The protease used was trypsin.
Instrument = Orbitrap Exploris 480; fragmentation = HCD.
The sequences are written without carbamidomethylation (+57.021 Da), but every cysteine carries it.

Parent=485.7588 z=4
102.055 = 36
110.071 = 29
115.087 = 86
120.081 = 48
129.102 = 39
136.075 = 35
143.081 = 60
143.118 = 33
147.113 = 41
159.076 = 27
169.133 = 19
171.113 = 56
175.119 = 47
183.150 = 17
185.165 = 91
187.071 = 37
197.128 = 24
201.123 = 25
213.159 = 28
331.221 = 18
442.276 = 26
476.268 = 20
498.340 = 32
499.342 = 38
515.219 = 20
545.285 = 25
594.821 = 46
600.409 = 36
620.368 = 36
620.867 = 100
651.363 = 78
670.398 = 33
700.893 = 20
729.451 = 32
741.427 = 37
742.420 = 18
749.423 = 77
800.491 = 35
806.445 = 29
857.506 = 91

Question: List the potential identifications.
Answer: AAGENPVIVALKDESDRR 99%

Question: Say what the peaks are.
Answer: 102.055 [immonium E]; 115.087 [a2]; 143.081 [b2]; 175.119 [y1]; 331.221 [y2]; 545.285 [y9(2+)]; 594.821 [y10(2+)]; 651.363 [y11(2+)]; 700.893 [y12(2+)]; 749.423 [y13(2+)]; 806.445 [y14(2+)]
Probably co-isolated: LGAEGAVLLK (2+, m/z 485.80): 147.113 [y1]; 171.113 [b2]; 600.409 [y6]; 729.451 [y7]; 800.491 [y8]; 857.506 [y9]